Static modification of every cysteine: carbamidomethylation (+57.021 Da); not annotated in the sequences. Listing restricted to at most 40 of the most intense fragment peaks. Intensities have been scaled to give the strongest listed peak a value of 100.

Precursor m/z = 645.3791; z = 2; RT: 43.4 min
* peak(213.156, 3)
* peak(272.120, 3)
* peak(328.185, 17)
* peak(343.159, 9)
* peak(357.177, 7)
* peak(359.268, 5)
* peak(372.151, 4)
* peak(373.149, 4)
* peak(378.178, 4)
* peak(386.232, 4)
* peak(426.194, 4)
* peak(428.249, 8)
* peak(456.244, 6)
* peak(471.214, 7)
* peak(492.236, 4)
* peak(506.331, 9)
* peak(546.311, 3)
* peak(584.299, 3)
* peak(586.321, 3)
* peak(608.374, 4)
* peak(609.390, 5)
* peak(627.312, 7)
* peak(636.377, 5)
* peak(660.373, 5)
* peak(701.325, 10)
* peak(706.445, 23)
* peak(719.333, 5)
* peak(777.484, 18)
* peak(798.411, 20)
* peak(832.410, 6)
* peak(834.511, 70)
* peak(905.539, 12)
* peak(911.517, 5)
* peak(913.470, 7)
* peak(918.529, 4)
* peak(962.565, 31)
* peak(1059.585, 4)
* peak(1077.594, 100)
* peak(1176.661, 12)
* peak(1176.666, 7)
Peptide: IVDGAGAVTFLVK (0.99)
PTMs: none
Formula: C60H100N14O17
Calculated mass: 1288.7391 Da
Explained intensity: 73%
Bonds covered: 9 of 12
Species: Caulobacter vibrioides
Measured neutral mass: 1288.744 Da
Stretches of unproven order: V8-T9, L11-K13
Labelled peaks:
359.268 → y3
506.331 → y4
706.445 → y6
777.484 → y7
834.511 → y8
905.539 → y9
962.565 → y10
1077.594 → y11
1176.661 → y12
213.156 → b2
328.185 → b3
456.244 → b5
584.299 → b7
1059.585 → y11-H2O
913.470 → b10-H2O
428.249 → a5
636.377 → precursor-H2O²⁺
343.159 → int(VDGA)

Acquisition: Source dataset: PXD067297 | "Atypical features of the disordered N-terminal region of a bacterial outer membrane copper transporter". This one is from Caulobacter vibrioides NA1000. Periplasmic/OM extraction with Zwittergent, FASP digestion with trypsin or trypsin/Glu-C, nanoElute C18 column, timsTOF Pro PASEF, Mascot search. Conditions of this sample: strain: NA1000; medium: PYE. The protease here was trypsin. Spectrometer: timsTOF Pro.